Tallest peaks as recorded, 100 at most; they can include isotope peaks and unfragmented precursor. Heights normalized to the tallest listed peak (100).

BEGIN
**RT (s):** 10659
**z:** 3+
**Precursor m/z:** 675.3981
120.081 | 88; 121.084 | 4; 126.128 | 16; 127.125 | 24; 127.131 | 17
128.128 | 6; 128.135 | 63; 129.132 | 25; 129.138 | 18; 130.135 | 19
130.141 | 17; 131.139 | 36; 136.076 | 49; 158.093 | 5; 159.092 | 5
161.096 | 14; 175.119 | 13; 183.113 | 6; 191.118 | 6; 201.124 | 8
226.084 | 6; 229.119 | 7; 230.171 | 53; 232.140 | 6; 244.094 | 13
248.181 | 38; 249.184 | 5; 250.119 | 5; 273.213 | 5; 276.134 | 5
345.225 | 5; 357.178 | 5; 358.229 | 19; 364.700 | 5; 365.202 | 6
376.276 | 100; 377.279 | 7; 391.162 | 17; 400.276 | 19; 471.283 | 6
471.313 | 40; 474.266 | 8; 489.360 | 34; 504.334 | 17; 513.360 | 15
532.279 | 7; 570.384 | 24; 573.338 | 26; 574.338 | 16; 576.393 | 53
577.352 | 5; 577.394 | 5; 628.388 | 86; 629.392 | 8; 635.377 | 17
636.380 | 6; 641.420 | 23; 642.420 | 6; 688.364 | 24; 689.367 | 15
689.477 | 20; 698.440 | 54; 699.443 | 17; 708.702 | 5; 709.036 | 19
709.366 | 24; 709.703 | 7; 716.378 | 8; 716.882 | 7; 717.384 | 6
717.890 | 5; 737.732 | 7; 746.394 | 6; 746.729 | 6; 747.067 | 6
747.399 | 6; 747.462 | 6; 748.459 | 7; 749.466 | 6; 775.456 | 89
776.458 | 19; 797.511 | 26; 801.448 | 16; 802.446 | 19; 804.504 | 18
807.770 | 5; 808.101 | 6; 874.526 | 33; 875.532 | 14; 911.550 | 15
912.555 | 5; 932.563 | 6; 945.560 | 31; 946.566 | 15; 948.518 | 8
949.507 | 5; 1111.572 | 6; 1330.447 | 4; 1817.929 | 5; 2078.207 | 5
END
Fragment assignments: y1 = 376.276; y2 = 489.360; y3 = 576.393; y4 = 689.477; y5 = 804.504; y6 = 932.563; b2 = 400.276; b3 = 513.360; b4 = 628.388; b5 = 775.456; b6 = 874.526; b7 = 945.560; a1 = 273.213; a5 = 747.462; internal-IS-H2O = 183.113; internal-IS = 201.124; internal-ID = 229.119; internal-QD = 244.094; internal-FQ = 276.134; internal-QDI = 357.178; internal-FQD = 391.162; Imm-F = 120.081; whole tag = 230.171; reporter ion = 126.128; reporter ion = 127.125; reporter ion = 127.131; reporter ion = 128.128; reporter ion = 128.135; reporter ion = 129.132; reporter ion = 129.138; reporter ion = 130.135; reporter ion = 130.141; reporter ion = 131.139; Imm-F 13C = 121.084; y1 13C = 377.279; y3 13C = 577.394; b4 13C = 629.392; b5 13C = 776.458; b6 13C = 875.532; b7 13C = 946.566
Best hit: [+229.1629]-AVIDFVAFQDISIK[+229.1629]
Reliability: secure
Formula: C90[13C]8H156N18[15N]2O25
Share of listed intensity explained: 58%
Backbone bonds with an ion: 12 of 13
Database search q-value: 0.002
Protein: Tumor necrosis factor receptor superfamily member 6B (TNFRSF6B, O95407)
Organism: Homo sapiens

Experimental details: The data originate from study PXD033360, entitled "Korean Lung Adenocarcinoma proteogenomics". Sample source (organism): Homo sapiens. Sample details: material: lung tissue; clinical group: never-smoker lung adenocarcinoma without EGFR or ALK alteration; extract: tryptic peptides, high-pH reversed-phase fraction, global proteome; fraction: 17. Digestion was done with trypsin. MS instrument: Q Exactive | fragmentation: HCD.